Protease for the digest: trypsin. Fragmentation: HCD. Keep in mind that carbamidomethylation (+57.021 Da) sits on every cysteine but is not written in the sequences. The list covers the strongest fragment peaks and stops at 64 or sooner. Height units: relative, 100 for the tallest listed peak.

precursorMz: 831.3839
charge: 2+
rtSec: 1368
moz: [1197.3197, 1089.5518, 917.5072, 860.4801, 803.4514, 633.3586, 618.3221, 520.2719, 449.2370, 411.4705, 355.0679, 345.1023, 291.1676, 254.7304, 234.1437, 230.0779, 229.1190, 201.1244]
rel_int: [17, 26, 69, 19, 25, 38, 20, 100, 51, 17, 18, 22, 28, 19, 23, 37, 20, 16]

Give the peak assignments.
520.27 -> y6 | 917.51 -> y11 | 449.24 -> y5 | 633.36 -> y7 | 230.08 -> internal DN | 291.17 -> y3 | 1089.55 -> y13 | 803.45 -> y9 | 234.14 -> y2 | 345.10 -> internal DND | 229.12 -> b2 | 860.48 -> y10 | 201.12 -> a2

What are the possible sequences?
IDNDDGDGGGLIAGTGSK
Match confidence: very high
Other possibilities: none found

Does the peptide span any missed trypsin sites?
No, none.

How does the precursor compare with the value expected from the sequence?
By calculation the m/z is 831.3843, which means an error of -0.5 ppm.

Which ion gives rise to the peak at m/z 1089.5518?
m/z 1089.5518 is assigned as y13, that is, the last 13 residues (GDGGGLIAGTGSK), charge 1+.